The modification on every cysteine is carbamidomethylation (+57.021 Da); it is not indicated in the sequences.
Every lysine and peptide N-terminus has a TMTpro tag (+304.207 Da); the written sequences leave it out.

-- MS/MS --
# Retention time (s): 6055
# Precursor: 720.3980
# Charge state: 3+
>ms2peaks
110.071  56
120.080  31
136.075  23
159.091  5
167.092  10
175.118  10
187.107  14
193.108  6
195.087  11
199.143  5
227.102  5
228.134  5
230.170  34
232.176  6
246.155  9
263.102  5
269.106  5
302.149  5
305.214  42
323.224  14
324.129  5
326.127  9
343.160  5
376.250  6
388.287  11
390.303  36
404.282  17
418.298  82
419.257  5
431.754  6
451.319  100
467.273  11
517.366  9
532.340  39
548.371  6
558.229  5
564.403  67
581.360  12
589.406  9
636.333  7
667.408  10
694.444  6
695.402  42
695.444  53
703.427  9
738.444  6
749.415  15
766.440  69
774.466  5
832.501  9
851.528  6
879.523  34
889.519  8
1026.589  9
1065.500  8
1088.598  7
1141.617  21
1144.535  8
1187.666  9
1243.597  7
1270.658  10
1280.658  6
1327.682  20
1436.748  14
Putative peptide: LNYAIFDEGHMLK
How sure: near certain
Bonds covered: 12 of 12 | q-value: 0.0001 | Measured neutral mass: 2158.172 Da
Peak labels:
* 110.071 = imm. H
* 120.080 = imm. F
* 136.075 = imm. Y
* 167.092 = internal GH-CO
* 195.087 = internal GH
* 263.102 = internal FD
* 269.106 = internal HM
* 305.214 = whole tag
* 324.129 = internal EGH
* 326.127 = internal GHM
* 390.303 = a(1)+
* 418.298 = b(1)+
* 451.319 = y(1)+
* 532.340 = b(2)+
* 564.403 = y(2)+
* 667.408 = a(3)+
* 695.402 = b(3)+
* 695.444 = y(3)+
* 738.444 = a(4)+
* 749.415 = b(4)-NH3+
* 766.440 = b(4)+
* 832.501 = y(4)+
* 851.528 = a(5)+
* 879.523 = b(5)+
* 889.519 = y(5)+
* 1026.589 = b(6)+
* 1141.617 = b(7)+
* 1270.658 = b(8)+
* 1280.658 = y(8)+
* 1327.682 = b(9)+

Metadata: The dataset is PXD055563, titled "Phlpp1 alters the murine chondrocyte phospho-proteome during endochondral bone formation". Species sampled: Mus musculus. Digested with trypsin. Instrument for these spectra: Orbitrap Fusion Lumos.